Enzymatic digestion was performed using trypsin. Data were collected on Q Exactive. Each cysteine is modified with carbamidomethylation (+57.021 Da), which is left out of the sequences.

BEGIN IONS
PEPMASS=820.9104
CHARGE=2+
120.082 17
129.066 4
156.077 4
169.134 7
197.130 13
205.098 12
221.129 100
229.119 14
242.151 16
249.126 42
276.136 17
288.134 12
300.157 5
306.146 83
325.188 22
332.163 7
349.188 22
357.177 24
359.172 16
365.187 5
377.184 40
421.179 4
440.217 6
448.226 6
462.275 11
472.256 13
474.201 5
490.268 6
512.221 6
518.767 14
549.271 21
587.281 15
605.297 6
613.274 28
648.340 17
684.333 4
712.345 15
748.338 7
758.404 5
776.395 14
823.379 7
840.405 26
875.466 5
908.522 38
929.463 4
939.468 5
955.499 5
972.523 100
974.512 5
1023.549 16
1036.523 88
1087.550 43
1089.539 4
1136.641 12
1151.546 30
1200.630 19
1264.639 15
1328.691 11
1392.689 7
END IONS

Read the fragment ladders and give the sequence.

The precursor m/z of 820.9104 at charge 2+ translates to a neutral mass of 1639.806 Da.

Starting from water plus a proton (19.018), the y series reads from the C-terminus:
y? 365.187: +346.169 = an open gap
y? 512.221: +147.034 = M(+15.99)
y? 613.274: +101.053 = T
y? 712.345: +99.071 = V
y? 840.405: +128.060 = Q
y? 939.468: +99.063 = V
y? 1036.523: +97.055 = P
y? 1151.546: +115.023 = D
y? 1264.639: +113.093 = L/I
y? 1392.689: +128.050 = perhaps Q, or A + G (order unknown)
Gap from the last y ion to MH+: 248.12 = perhaps F + T (order unknown)

The b series goes from the N-terminus, and its starting value is a proton (1.007):
b2 249.126: +248.119 = perhaps F + T (order unknown)
b3 306.146: +57.020 = G
b4 377.184: +71.038 = A
b5 490.268: +113.084 = L/I
b6 605.297: +115.029 = D
b? 929.463: +324.166 = an open gap

Putting the steps together: <gap 248.119>GALDPVQVTM(+15.99)<gap 346.169>. This is not a full sequence. Each L may be isoleucine.

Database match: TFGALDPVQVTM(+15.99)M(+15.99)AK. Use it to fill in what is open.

248.119: TF, 248.116 by calculation
346.169: M(+15.99)AK, 346.167 by calculation
Peptide mass: 1639.795 Da (calculated).

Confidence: very high
Assignments:
mz,ion
365.187,y3
512.221,y4
613.274,y5
712.345,y6
840.405,y7
939.468,y8
1036.523,y9
518.767,y9²⁺
1151.546,y10
1264.639,y11
1392.689,y13
249.126,b2
306.146,b3
377.184,b4
490.268,b5
605.297,b6
929.463,b9
448.226,y4-CH4SO
549.271,y5-CH4SO
648.340,y6-CH4SO
823.379,y7-NH3
875.466,y8-CH4SO
972.523,y9-CH4SO
1087.550,y10-CH4SO
1200.630,y11-CH4SO
1328.691,y13-CH4SO
288.134,b3-H2O
359.172,b4-H2O
472.256,b5-H2O
587.281,b6-H2O
684.333,b7-H2O
221.129,a2
349.188,a4
462.275,a5
129.066,internal-GA
169.134,internal-PV-CO
197.130,internal-PV
205.098,internal-FG
229.119,internal-LD
242.151,internal-GAL
276.136,internal-FGA
300.157,internal-ALD
325.188,internal-PVQ
357.177,internal-GALD
440.217,internal-DPVQ
120.082,imm(F)